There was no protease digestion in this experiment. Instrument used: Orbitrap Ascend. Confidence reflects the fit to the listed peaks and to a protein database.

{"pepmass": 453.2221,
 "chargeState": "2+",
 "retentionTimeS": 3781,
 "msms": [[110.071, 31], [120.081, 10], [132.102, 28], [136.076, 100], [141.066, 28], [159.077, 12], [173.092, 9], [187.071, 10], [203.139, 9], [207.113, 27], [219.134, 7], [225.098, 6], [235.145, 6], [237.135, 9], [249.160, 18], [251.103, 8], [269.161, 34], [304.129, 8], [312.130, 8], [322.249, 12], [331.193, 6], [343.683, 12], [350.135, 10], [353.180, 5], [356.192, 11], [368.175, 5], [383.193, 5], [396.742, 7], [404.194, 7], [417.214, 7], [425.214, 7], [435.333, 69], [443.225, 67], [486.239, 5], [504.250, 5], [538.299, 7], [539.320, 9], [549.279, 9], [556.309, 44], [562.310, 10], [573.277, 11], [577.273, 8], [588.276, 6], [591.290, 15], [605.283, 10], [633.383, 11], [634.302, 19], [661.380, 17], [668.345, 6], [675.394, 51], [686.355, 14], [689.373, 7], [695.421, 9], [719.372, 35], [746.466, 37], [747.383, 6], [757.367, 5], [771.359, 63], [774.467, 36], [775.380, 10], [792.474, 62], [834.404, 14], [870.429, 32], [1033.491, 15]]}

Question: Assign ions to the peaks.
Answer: immonium H (110.071), y1 (132.102), immonium Y (136.076), a2 (159.077), b2 (187.071), y2 (269.161), SSH internal (312.130), b3 (350.135), y3 (356.192), y4-H2O (425.214), y4 (443.225), y5-H2O (538.299), y5 (556.309), y6 (719.372), y7 (834.404)

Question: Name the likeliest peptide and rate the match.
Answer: {"ADYLSSHL": 0.99}